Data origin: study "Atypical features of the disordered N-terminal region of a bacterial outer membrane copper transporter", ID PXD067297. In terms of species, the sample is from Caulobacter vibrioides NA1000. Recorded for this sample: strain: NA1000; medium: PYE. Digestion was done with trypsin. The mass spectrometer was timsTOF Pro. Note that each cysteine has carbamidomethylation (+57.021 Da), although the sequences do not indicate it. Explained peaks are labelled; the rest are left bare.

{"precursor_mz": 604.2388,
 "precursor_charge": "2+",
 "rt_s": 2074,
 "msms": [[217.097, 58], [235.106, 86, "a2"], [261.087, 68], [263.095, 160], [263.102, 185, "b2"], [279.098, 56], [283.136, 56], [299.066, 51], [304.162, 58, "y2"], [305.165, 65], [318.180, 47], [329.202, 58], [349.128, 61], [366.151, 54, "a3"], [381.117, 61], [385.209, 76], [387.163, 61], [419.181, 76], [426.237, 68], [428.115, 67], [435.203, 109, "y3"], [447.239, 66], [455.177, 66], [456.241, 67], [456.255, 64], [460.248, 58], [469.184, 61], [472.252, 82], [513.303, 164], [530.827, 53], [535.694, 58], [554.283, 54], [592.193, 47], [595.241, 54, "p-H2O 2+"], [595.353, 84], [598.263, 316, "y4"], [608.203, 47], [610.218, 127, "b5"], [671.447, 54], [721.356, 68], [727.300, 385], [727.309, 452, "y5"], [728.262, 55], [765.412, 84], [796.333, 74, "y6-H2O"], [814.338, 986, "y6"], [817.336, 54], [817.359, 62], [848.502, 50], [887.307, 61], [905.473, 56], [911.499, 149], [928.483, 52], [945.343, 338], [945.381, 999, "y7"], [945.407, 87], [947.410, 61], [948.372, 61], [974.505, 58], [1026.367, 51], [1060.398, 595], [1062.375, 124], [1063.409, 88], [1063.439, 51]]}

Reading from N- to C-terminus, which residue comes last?
Residue: arginine (R).

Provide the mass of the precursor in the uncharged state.
Neutral mass = 2 × (m/z − 1.00728) = 1206.463 Da.

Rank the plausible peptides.
#1 FDMSEYMER (99%)

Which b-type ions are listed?
b2 and b5.